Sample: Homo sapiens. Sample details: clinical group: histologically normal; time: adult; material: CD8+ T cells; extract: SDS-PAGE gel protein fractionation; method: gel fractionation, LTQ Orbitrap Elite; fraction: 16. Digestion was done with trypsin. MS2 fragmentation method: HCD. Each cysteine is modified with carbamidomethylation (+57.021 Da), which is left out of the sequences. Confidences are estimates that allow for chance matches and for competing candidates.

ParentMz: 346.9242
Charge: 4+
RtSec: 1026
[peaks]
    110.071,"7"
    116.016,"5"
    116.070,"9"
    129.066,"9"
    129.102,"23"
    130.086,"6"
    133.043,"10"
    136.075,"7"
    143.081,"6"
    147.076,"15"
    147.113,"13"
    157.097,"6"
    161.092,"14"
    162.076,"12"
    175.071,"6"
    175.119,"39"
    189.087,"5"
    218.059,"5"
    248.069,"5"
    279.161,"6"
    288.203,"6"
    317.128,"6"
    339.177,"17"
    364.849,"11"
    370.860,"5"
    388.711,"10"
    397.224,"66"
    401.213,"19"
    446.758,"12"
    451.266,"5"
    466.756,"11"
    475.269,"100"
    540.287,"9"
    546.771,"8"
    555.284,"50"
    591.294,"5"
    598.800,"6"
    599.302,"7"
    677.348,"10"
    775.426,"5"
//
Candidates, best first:
1. TSSCGVVHRPER - 0.99
Calculated mass: 1383.6677 Da
Error: -0.0 ppm
Source protein: BLOC-1-related complex subunit 6 (BORCS6, Q96GS4)
Position in protein: 64-75
Precursor neutral mass: 1383.668 Da
Marked peaks: imm(H) = 110.071, int GV-CO = 129.102, imm(C(cam)) = 133.043, int SS-CO = 147.076, int GV = 157.097, a2 = 161.092, int SS = 175.071, y1 = 175.119, b2 = 189.087, int CG = 218.059, int SC = 248.069, y4++ = 279.161, int CGV = 317.128, y5-NH3++ = 339.177, y6-NH3++ = 388.711, y6++ = 397.224, y3 = 401.213, y7++ = 446.758, y8-NH3++ = 466.756, y8++ = 475.269, y4-NH3 = 540.287, y9-NH3++ = 546.771, y9++ = 555.284, y10++ = 598.800, y10++ 13C = 599.302, y5-NH3 = 677.348, y6-H2O = 775.426